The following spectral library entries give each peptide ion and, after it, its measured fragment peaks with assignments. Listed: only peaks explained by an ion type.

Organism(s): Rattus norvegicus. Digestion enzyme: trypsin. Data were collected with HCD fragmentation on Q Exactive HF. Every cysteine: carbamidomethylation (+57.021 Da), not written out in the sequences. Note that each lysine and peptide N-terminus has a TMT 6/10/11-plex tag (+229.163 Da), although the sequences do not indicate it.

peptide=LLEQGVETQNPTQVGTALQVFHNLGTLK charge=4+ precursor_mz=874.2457
101.0716	19	Q immonium
102.0554	10	E immonium
110.0718	8	H immonium
120.0813	6	F immonium
157.0975	6	int GV
171.1131	11	int LG
181.0974	7	int PT-H2O
199.1083	12	int PT
212.1034	15	int NP
230.1140	29	int TQ
230.1703	13	tag ion
243.1094	13	int QN
309.1566	19	int PTQ-H2O
327.1671	28	int PTQ
341.1465	9	int ETQ-H2O
343.2552	8	b1+
344.1576	15	int TQN
359.1563	6	int ETQ
376.2765	42	y1+
426.2363	14	int PTQV
441.2126	8	int TQNP
456.3397	12	b2+
489.3629	14	y2+
506.3120	11	y7++
585.3843	27	b3+
590.4107	12	y3+
629.3834	7	y9++
647.4310	42	y4+
693.4105	9	y10++
713.4393	34	b4+
718.4161	10	y18+++
749.9558	17	y11++
760.5182	18	y5+
770.4623	88	b5+
785.4727	15	y12++
835.9982	22	y13++
841.5366	12	a6+
855.4966	11	y14-H2O++
864.5065	100	y14++
869.5317	83	b6+
905.5223	7	y15-NH3++
914.0408	49	y15++
969.0610	8	y16-H2O++
969.5563	19	y16-NH3++
978.0712	23	y16++
998.5741	75	b7+
1011.6199	29	y7+
1028.5978	19	y17++
1068.1208	18	y18-H2O++
1077.1213	82	y18++
1081.6052	11	b8-H2O+
1099.6234	30	b8+
1125.6246	7	y19-NH3++
1134.1492	18	y19++
1158.6890	34	y8+
1209.6742	11	b9-H2O+
1210.6530	6	b9-NH3+
1227.6813	28	b9+
1257.7521	14	y9+
1313.7250	6	a10+
1324.6996	14	b10-NH3+
1341.7244	58	b10+
1385.8047	8	y10+
Confidence: very strong

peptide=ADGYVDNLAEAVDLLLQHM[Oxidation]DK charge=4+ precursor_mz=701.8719
102.0556	5	E immonium
110.0715	5	H immonium
136.0760	9	Y immonium
173.0936	4	int AE-CO
185.1291	4	int LA
201.0872	16	int AE
215.1031	11	int VD
229.1186	5	int DL
230.0778	23	int DN
230.1703	14	tag ion
272.1252	8	int AEA
286.1404	6	int AVD
328.1874	5	int VDL
329.1466	7	int VDN
342.2025	8	int DLL
356.2044	6	y4-CH4SO++
376.2763	41	y1+
388.2035	7	y4++
399.2253	4	int AVDL
415.1844	4	int EAVD
416.2364	6	b2+
443.2269	6	y5-H2O++
443.7260	6	y5-H2O++ isotope
452.2295	4	y5++
455.2908	4	int DLLL
473.2574	8	b3+
476.7751	4	y6-CH4SO++
491.3079	16	y2+
508.7747	14	y6++
565.3173	10	y7++
574.3419	15	y3-CH4SO+
589.8636	5	y8-CH4SO++
621.8602	16	y8++
636.3209	69	b4+
638.3374	19	y3+
647.3744	7	y9-CH4SO++
679.3719	20	y9++
696.9044	7	y10-CH4SO++
711.4001	20	y4-CH4SO+
728.9042	16	y10++
732.4307	10	y11-CH4SO++
735.3879	45	b5+
764.4265	24	y11++
775.3965	23	y4+
796.9510	15	y12-CH4SO++
828.9473	23	y12++
832.4631	17	y13-CH4SO++
839.4561	8	y5-CH4SO+
850.4163	50	b6+
864.4656	30	y13++
886.4354	4	y5-NH3+
903.4547	14	y5+
964.4590	100	b7+
1016.5360	11	y6+
1077.5475	8	b8+
1129.6282	5	y7+
1148.5734	4	b9+
Confidence: very strong

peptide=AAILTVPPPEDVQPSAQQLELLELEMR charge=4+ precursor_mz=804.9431
101.0715	14	Q immonium
175.1192	45	y1+
230.1705	40	tag ion
306.1611	24	y2+
372.2444	16	b2+
384.1873	19	int QPSA
421.2085	9	int PPPE
435.2043	12	y3+
439.1851	10	int PPED
452.2585	14	y7++
485.3287	37	b3+
512.2491	18	int PSAQQ
538.2499	9	int PPEDV
548.2853	26	y4+
598.4148	32	b4+
635.3015	15	int PPPEDV
666.3122	19	int PPEDVQ
677.3331	42	y5+
681.4517	81	b5-H2O+
692.3818	17	y11-H2O++
699.4634	100	b5+
780.5215	66	b6-H2O+
790.4155	53	y6+
798.5350	80	b6+
903.5025	71	y7+
1032.5438	51	y8+
1145.6322	35	y9+
1161.5890	17	y20++
1210.1106	12	y21++
1273.6804	14	y10+
1656.8588	15	y14+
Confidence: very strong

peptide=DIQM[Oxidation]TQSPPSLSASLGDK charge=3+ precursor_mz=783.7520
101.0715	4	Q immonium
157.0973	5	int SP-CO
185.0928	6	int SP
230.1705	35	tag ion
264.1342	17	int SPP-H2O
282.1444	15	int SPP
345.1995	4	b1+
376.2759	51	y1+
395.2293	9	int PPSL
458.2816	18	b2+
482.2609	11	int PPSLS
491.3036	20	y2+
548.3249	100	y3+
553.2965	5	int PPSLSA
586.3404	25	b3+
602.3472	7	y10++
641.8707	9	y11-H2O++
650.8708	84	y11++
661.4113	24	y4+
733.3771	14	b4+
748.4430	38	y5+
770.4249	4	b5-CH4SO+
819.4807	16	y6+
834.4243	13	b5+
898.4835	12	b6-CH4SO+
906.5116	33	y7+
934.4840	4	a6+
944.4753	5	b6-H2O+
962.4833	31	b6+
985.5145	17	b7-CH4SO+
1019.5981	7	y8+
1021.5248	8	a7+
1031.5037	20	b7-H2O+
1049.5164	79	b7+
1106.6323	5	y9+
1203.6788	18	y10+
1300.7288	14	y11+
1387.7621	4	y12+
Confidence: very strong

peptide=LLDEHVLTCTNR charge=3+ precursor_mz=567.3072
102.0558	6	E immonium
110.0718	100	H immonium
112.0872	3	R-NH3 immonium
158.0928	3	y1-NH3+
175.1194	23	y1+
230.1705	33	tag ion
237.1356	3	int HV
267.1089	11	y4-NH3++
272.1336	2	y2-NH3+
343.2552	5	b1+
366.1771	2	int EHV
390.2103	3	y3+
419.2377	42	b5++
456.3394	4	b2+
468.7731	5	b6++
550.2414	8	y4+
571.3660	35	b3+
651.2877	26	y5+
672.4150	7	a4+
700.4089	53	b4+
747.3414	3	y6-NH3+
764.3724	50	y6+
837.4717	9	b5+
863.4429	23	y7+
Confidence: very strong